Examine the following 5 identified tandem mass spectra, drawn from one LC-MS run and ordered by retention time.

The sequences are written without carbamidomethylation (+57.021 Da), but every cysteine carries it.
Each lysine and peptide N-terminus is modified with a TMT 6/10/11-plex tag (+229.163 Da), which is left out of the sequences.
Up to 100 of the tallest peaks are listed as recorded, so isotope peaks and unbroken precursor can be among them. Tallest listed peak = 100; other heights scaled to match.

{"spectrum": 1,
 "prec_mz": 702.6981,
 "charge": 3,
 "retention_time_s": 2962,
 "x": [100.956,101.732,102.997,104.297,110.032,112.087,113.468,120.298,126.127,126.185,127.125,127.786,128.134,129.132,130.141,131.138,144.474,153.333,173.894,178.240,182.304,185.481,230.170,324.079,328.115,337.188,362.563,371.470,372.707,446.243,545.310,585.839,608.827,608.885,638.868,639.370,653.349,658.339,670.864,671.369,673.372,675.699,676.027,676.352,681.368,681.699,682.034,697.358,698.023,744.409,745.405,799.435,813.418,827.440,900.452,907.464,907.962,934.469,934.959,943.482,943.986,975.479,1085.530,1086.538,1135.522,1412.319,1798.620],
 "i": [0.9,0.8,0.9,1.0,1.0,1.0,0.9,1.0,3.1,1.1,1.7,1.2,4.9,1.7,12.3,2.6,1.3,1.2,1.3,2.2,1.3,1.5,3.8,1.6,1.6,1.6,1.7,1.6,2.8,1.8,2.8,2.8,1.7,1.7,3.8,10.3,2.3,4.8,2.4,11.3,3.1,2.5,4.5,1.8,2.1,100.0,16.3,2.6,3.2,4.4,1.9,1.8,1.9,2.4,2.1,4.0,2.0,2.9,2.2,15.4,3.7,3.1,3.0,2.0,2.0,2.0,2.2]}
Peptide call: SEVQAM(+15.99)LGQSAEELRGR
Assignment confidence: 0.90
Chemical formula: C83[13C]4H149N26[15N]O31S | Precursor neutral mass: 2105.072 Da
Fragment assignments:
m/z 130.141: tag reporter
m/z 128.134: tag reporter
m/z 744.409: b_5
m/z 230.170: intact tag
m/z 126.127: tag reporter
m/z 673.372: b_4
m/z 1085.530: y_10-NH3
m/z 545.310: b_3
m/z 131.138: tag reporter
m/z 827.440: b_6-CH4SO
m/z 681.368: prec-CH4SO^3+
m/z 900.452: y_8-NH3
m/z 1086.538: y_10-NH3 isotope
m/z 813.418: y_7-NH3
m/z 446.243: b_2
m/z 127.125: tag reporter
m/z 129.132: tag reporter
m/z 112.087: Imm-R-NH3

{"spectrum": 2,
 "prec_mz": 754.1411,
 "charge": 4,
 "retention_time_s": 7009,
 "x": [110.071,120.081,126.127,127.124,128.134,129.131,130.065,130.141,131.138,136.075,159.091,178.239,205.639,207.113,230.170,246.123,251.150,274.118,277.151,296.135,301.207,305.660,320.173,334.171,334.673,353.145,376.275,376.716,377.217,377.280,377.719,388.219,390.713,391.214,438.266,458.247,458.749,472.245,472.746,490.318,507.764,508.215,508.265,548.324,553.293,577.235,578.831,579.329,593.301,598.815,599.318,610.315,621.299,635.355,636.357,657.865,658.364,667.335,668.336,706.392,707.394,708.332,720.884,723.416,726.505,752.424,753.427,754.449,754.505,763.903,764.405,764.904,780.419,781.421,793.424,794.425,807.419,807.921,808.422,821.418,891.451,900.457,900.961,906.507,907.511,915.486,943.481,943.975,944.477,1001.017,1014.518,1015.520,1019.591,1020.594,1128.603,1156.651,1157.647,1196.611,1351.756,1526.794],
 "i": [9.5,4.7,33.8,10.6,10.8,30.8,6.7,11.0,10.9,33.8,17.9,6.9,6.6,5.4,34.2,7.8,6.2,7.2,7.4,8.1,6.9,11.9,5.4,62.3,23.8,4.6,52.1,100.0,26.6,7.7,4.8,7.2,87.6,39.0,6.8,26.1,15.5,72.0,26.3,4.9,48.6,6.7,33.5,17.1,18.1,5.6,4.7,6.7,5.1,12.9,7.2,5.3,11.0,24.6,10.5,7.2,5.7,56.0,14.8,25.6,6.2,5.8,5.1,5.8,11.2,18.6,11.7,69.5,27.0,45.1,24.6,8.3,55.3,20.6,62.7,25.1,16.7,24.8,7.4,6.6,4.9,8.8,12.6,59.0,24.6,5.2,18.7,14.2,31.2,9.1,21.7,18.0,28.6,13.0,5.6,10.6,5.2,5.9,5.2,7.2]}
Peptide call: AHDGGIYAISWSPDGTHLLSASGDK
Assignment confidence: 0.99
Chemical formula: C128[13C]8H207N33[15N]2O42 | Precursor neutral mass: 3012.535 Da
Fragment assignments:
m/z 390.713: b_6^2+
m/z 472.245: b_7^2+
m/z 793.424: y_6
m/z 334.171: b_5^2+
m/z 906.507: y_7
m/z 667.335: b_5
m/z 780.419: b_6
m/z 376.275: y_1
m/z 507.764: b_8^2+
m/z 763.903: y_13^2+
m/z 391.214: b_6^2+ isotope
m/z 230.170: intact tag
m/z 126.127: tag reporter
m/z 136.075: Imm-Y
m/z 508.265: b_8^2+ isotope
m/z 129.131: tag reporter
m/z 1019.591: y_8
m/z 472.746: b_7^2+ isotope
m/z 706.392: y_5
m/z 794.425: y_6 isotope
m/z 807.921: y_14^2+ isotope
m/z 907.511: y_7 isotope
m/z 635.355: y_4
m/z 764.405: y_13^2+ isotope
m/z 334.673: b_5^2+ isotope
m/z 1014.518: b_8
m/z 781.421: b_6 isotope
m/z 943.481: b_7
m/z 752.424: a_6
m/z 553.293: b_3
m/z 1015.520: b_8 isotope
m/z 159.091: Imm-W
m/z 548.324: y_3
m/z 807.419: y_14^2+
m/z 668.336: b_5 isotope
m/z 1020.594: y_8 isotope
m/z 598.815: b_10-H2O^2+
m/z 900.961: y_15^2+ isotope
m/z 305.660: b_4^2+
m/z 753.427: a_6 isotope
m/z 130.141: tag reporter
m/z 621.299: internal-PDGTHL
m/z 131.138: tag reporter
m/z 128.134: tag reporter
m/z 1156.651: y_9
m/z 127.124: tag reporter
m/z 636.357: y_4 isotope
m/z 110.071: Imm-H
m/z 900.457: y_15^2+
m/z 764.904: y_13^2+ 2nd isotope
m/z 296.135: internal-GTH
m/z 246.123: internal-SW-CO
m/z 377.280: y_1 isotope
m/z 277.151: b_3^2+
m/z 808.422: y_14^2+ 2nd isotope
m/z 1526.794: y_13
m/z 657.865: y_11^2+
m/z 599.318: b_10-H2O^2+ isotope
m/z 274.118: internal-SW
m/z 301.207: b_1
m/z 438.266: b_2
m/z 508.215: internal-PDGTH
m/z 579.329: y_9^2+ isotope
m/z 251.150: internal-HL
m/z 707.394: y_5 isotope
m/z 658.364: y_11^2+ isotope
m/z 610.315: b_4
m/z 1157.647: y_9 isotope
m/z 915.486: a_7
m/z 891.451: y_15-H2O^2+
m/z 578.831: y_9^2+

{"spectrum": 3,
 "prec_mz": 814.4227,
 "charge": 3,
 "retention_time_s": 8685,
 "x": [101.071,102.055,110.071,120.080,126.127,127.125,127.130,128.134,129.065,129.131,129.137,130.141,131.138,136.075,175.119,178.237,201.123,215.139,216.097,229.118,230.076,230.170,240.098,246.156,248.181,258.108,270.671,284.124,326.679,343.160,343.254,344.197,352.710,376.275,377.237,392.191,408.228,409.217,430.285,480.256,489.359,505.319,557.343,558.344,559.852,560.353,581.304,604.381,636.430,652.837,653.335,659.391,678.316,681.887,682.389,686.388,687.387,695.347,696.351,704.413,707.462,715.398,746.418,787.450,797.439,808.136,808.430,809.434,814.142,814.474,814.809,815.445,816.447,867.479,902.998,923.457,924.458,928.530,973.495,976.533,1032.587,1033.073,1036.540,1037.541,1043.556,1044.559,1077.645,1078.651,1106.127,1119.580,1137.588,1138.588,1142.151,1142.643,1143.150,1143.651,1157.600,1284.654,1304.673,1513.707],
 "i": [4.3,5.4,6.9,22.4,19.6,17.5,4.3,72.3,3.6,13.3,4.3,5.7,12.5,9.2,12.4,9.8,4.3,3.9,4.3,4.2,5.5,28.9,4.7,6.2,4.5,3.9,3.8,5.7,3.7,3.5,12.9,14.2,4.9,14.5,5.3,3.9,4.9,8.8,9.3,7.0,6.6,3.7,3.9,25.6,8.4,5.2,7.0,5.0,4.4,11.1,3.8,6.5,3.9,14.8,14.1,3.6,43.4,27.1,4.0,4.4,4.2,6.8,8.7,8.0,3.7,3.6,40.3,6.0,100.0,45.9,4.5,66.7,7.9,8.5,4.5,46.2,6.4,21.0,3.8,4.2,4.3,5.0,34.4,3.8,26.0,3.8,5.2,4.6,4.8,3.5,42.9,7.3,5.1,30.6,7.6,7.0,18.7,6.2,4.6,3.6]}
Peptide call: LSQEQIDNFTLDINTAYAR
Assignment confidence: 0.99
Chemical formula: C104[13C]4H170N27[15N]O36 | Precursor neutral mass: 2440.246 Da
Fragment assignments:
m/z 128.134: tag reporter
m/z 923.457: y_8
m/z 687.387: b_4
m/z 1137.588: y_10
m/z 808.430: y_7
m/z 1036.540: y_9
m/z 230.170: intact tag
m/z 695.347: y_6
m/z 1043.556: b_7
m/z 558.344: b_3
m/z 120.080: Imm-F
m/z 928.530: b_6
m/z 126.127: tag reporter
m/z 1157.600: b_8
m/z 127.125: tag reporter
m/z 129.131: tag reporter
m/z 343.254: b_1
m/z 131.138: tag reporter
m/z 175.119: y_1
m/z 430.285: b_2
m/z 136.075: Imm-Y
m/z 409.217: y_3
m/z 1138.588: y_10 isotope
m/z 480.256: y_4
m/z 581.304: y_5
m/z 659.391: a_4
m/z 924.458: y_8 isotope
m/z 246.156: y_2
m/z 1284.654: y_11
m/z 809.434: y_7 isotope
m/z 130.141: tag reporter
m/z 230.076: internal-DN
m/z 102.055: Imm-E
m/z 240.098: internal-QE-H2O
m/z 1304.673: b_9
m/z 129.137: tag reporter
m/z 101.071: Imm-Q
m/z 201.123: internal-ID-CO
m/z 127.130: tag reporter
m/z 216.097: internal-SQ
m/z 229.118: internal-ID
m/z 696.351: y_6 isotope
m/z 215.139: internal-TL
m/z 258.108: internal-QE
m/z 392.191: y_3-NH3
m/z 678.316: y_6-NH3
m/z 1044.559: b_7 isotope
m/z 1037.541: y_9 isotope
m/z 797.439: b_5-H2O
m/z 1119.580: y_10-H2O
m/z 343.160: internal-IDN

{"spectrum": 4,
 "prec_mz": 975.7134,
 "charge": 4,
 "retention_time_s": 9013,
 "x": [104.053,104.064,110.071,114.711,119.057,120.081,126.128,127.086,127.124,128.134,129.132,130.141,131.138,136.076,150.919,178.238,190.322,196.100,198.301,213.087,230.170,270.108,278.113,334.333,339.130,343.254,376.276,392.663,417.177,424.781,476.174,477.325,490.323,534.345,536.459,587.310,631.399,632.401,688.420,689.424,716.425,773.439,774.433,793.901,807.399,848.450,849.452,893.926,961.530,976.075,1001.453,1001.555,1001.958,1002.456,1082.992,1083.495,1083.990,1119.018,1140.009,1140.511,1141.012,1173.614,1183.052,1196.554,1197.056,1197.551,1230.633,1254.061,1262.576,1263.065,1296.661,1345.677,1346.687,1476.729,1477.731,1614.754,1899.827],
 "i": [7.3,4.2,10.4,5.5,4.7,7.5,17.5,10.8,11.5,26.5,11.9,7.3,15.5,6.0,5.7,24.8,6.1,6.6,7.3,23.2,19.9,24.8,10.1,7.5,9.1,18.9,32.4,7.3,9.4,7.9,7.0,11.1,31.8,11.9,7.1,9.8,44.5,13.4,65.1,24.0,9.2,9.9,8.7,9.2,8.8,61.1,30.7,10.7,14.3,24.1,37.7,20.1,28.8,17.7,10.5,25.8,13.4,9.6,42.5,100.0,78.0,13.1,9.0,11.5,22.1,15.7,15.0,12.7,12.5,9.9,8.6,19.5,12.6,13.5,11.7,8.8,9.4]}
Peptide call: LFPEGLDQTDMHGDSEYNIMFGPDICGPGTK
Assignment confidence: 0.99
Chemical formula: C165[13C]8H261N39[15N]2O55S3 | Precursor neutral mass: 3898.824 Da
Fragment assignments:
m/z 1140.511: b_18^2+ isotope
m/z 1141.012: b_18^2+ 2nd isotope
m/z 688.420: y_5
m/z 848.450: y_6
m/z 631.399: y_4
m/z 1140.009: b_18^2+
m/z 1001.453: b_16^2+
m/z 376.276: y_1
m/z 490.323: b_2
m/z 849.452: y_6 isotope
m/z 1001.958: b_16^2+ isotope
m/z 128.134: tag reporter
m/z 1083.495: b_17^2+ isotope
m/z 270.108: internal-GPD
m/z 689.424: y_5 isotope
m/z 213.087: internal-PD
m/z 1197.056: b_19^2+ isotope
m/z 1001.555: b_7
m/z 230.170: intact tag
m/z 1345.677: b_10
m/z 343.254: b_1
m/z 1002.456: b_16^2+ 2nd isotope
m/z 126.128: tag reporter
m/z 1197.551: b_19^2+ 2nd isotope
m/z 131.138: tag reporter
m/z 961.530: y_7
m/z 1476.729: b_11
m/z 632.401: y_4 isotope
m/z 1083.990: b_17^2+ 2nd isotope
m/z 1173.614: y_9
m/z 1346.687: b_10 isotope
m/z 129.132: tag reporter
m/z 534.345: y_3
m/z 1477.731: b_11 isotope
m/z 127.124: tag reporter
m/z 1196.554: b_19^2+
m/z 477.325: y_2
m/z 1082.992: b_17^2+
m/z 110.071: Imm-H
m/z 278.113: internal-YN
m/z 773.439: b_5
m/z 587.310: y_9^2+
m/z 417.177: internal-FGPD
m/z 716.425: b_4
m/z 807.399: b_12^2+
m/z 120.081: Imm-F
m/z 104.053: Imm-M
m/z 130.141: tag reporter
m/z 136.076: Imm-Y

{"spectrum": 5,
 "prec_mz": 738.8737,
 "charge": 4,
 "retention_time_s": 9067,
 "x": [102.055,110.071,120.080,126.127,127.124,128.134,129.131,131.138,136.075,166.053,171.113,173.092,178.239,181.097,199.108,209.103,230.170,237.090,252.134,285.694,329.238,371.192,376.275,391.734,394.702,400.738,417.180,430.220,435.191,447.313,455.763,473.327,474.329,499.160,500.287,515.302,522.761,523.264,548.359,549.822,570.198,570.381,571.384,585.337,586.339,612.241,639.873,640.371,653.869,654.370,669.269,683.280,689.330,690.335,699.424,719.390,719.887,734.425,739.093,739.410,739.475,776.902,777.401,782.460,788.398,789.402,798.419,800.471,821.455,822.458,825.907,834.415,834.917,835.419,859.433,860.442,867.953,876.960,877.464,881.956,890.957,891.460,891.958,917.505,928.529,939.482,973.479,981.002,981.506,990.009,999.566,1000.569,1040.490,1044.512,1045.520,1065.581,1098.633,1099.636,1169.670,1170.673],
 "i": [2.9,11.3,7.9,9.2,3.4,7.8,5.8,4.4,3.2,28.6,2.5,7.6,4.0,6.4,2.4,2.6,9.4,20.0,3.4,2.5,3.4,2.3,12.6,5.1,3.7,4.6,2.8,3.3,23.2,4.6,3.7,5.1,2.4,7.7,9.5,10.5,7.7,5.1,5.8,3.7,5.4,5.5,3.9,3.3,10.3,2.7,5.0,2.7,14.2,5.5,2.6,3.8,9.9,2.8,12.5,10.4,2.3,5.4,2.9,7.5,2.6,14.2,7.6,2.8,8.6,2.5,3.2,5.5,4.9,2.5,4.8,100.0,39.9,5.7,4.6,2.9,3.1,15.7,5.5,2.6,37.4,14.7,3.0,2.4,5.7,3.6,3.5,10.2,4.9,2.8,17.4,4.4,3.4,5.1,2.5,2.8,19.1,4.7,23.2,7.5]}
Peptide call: AEGSDVANAVLDGADCIMLSGETAK
Assignment confidence: 0.90
Chemical formula: C117[13C]8H208N30[15N]2O45S2 | Precursor neutral mass: 2951.466 Da
Fragment assignments:
m/z 376.275: y_1
m/z 689.330: b_5
m/z 230.170: intact tag
m/z 126.127: tag reporter
m/z 788.398: b_6
m/z 128.134: tag reporter
m/z 129.131: tag reporter
m/z 548.359: y_3
m/z 734.425: y_5
m/z 1044.512: b_9
m/z 821.455: y_6
m/z 447.313: y_2
m/z 859.433: b_7
m/z 131.138: tag reporter
m/z 973.479: b_8
m/z 127.124: tag reporter
m/z 860.442: b_7 isotope
m/z 102.055: Imm-E
m/z 1065.581: y_8
m/z 690.335: b_5 isotope
m/z 822.458: y_6 isotope
m/z 1045.520: b_9 isotope
m/z 789.402: b_6 isotope
m/z 917.505: y_7-NH3

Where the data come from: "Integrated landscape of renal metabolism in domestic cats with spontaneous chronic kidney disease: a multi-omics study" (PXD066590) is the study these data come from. Sample origin: Felis catus. The sample: material: kidney medulla. Proteins were digested with trypsin. Measured on Orbitrap Fusion Lumos.